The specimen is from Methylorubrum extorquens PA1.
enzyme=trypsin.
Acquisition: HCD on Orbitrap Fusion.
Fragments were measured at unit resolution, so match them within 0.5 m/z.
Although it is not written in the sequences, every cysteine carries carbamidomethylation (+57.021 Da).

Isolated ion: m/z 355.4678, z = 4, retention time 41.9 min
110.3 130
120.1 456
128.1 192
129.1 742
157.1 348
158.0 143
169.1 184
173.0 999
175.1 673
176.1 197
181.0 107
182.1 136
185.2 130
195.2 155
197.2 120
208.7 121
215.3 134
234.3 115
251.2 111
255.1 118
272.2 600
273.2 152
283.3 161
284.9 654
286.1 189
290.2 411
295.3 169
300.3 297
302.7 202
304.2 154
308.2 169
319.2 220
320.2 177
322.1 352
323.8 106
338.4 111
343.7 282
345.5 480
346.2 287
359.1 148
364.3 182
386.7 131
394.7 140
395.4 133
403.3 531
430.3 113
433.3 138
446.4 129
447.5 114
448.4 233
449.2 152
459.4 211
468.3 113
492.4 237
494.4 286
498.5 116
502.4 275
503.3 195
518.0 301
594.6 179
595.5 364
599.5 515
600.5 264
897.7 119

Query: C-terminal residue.
Arginine (R).

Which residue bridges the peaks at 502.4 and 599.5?
The separation is 97.1, consistent with proline (P) at residue mass 97.1.

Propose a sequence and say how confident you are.
SIALHGIKPVIDR, probability 99%

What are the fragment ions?
173.0: a2; 175.1: y1; 272.2: b3; 403.3: y3; 599.5: y5; 290.2: y2; 518.0: y9++; 300.3: y5++ or y8+++; 494.4: a5; 502.4: y4; 600.5: y5 iso1; 459.4: b9++; 364.3: y6++; 897.7: y8

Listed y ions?
y1, y2, y3, y4, y5, y6, y8 and y9.

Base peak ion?
m/z 173.0 is due to a2, that is, the first 2 residues (SI), charge 1+, minus CO.

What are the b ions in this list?
b3 and b9.